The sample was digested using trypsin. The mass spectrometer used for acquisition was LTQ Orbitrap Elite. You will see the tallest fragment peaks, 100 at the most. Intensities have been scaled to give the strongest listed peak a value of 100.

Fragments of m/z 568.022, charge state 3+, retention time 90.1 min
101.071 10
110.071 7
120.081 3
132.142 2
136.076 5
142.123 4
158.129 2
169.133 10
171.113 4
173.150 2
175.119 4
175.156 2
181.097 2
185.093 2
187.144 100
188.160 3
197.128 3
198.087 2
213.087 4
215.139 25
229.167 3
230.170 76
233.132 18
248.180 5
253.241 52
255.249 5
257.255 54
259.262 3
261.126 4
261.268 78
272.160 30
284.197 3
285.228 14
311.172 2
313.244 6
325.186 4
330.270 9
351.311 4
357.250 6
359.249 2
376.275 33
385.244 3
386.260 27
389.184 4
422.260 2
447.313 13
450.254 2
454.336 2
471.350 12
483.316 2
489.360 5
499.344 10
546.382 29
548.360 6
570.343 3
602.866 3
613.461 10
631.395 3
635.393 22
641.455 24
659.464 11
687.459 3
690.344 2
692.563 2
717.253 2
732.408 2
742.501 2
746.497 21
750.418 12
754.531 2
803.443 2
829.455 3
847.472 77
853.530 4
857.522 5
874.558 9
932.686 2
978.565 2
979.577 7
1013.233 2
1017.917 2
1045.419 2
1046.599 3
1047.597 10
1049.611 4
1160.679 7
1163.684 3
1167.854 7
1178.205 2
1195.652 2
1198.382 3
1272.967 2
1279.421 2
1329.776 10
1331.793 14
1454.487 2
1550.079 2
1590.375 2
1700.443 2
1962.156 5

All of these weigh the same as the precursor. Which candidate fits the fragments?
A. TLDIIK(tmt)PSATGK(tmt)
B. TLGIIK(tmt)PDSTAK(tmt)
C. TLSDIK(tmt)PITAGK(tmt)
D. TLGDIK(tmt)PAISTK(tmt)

The answer is B.

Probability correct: 0.99
Ions assigned: a2 187.14, b2-H2O 197.13, b2 215.14, intact tag 230.17, b3 272.16, int(LGI) 284.20, a4 357.25, y1-NH3 359.25, y1 376.28, b4 385.24, y2 447.31, y3 548.36, int(K(tmt)PD) 570.34, y7++ 602.87, y4 635.39, int(GIIK(tmt)) 641.46, y5-H2O 732.41, y5 750.42, y6-H2O 829.46, y6 847.47